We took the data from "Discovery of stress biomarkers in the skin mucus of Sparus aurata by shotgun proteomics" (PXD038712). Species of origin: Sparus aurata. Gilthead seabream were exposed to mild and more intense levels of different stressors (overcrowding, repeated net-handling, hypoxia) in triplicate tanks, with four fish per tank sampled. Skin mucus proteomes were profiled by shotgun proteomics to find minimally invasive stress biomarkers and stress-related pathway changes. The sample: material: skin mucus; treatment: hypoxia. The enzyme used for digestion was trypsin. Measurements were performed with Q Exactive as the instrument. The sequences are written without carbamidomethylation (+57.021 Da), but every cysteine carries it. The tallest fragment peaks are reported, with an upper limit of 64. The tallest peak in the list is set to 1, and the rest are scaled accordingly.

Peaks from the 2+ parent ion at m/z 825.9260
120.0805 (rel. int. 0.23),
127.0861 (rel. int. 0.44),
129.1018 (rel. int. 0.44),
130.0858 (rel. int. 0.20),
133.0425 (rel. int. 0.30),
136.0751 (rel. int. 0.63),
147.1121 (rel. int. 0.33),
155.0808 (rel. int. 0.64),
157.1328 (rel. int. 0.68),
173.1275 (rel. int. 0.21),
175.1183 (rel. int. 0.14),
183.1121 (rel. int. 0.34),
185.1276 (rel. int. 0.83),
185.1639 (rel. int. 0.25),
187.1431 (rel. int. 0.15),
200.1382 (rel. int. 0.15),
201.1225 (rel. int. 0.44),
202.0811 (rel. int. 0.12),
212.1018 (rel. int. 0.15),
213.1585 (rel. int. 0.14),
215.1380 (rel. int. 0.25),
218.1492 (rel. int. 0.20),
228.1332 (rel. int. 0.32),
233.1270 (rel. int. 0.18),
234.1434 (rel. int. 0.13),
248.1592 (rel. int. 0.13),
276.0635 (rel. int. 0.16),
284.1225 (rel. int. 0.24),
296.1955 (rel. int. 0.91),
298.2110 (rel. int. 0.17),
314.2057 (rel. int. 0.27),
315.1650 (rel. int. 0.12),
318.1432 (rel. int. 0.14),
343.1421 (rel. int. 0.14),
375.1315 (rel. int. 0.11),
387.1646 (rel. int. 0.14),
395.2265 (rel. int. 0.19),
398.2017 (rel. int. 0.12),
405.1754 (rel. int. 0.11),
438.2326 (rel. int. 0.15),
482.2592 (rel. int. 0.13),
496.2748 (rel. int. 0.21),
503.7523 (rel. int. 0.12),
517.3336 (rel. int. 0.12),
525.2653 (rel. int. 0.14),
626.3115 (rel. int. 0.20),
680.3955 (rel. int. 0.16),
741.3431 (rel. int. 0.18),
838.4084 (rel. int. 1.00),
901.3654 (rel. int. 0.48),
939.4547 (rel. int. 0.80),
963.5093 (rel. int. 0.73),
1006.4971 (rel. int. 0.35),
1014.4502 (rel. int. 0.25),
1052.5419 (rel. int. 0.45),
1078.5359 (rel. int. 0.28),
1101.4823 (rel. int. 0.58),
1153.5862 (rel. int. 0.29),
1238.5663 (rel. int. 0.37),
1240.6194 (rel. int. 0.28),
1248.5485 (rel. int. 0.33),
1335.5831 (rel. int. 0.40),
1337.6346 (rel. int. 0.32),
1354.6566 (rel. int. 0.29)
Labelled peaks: b8-H2O 838.4084, b3-H2O 296.1955, y9 963.5093, immonium Y 136.0751, y1-H2O 129.1018, b2 201.1225, y11 1238.5663, b2-H2O 183.1121, y1 147.1121, y12 1337.6346, immonium C(cam) 133.0425, y10 1078.5359, b3 314.2057, internal DPA 284.1225, a2 173.1275, y2 218.1492, y1-NH3 130.0858, y6 680.3955, y2-H2O 200.1382, y9^2+ 482.2592, y5 517.3336, internal VCD 375.1315
Peptide call: VTIVCDPADYSLVAK
Assignment confidence: 99%
PTMs: only the fixed ones
Calculated mass: 1649.8335 Da
Precursor mass error: +2.4 ppm
From protein: Bifunctional purine biosynthesis protein ATIC (ATIC, A0A671X2J0)
Protein's organism: Sparus aurata
Observed mass: 1649.837 Da
Probable co-eluting peptide: GPYSFSICDTSGFSK, 2+, precursor 826.87. Ions: b2 155.0808, y2 234.1434, b3 318.1432, b4 405.1754, y4 438.2326, y5 525.2653, y6 626.3115, y7 741.3431, y8 901.3654, y9 1014.4502, y10 1101.4823, y11 1248.5485, y12 1335.5831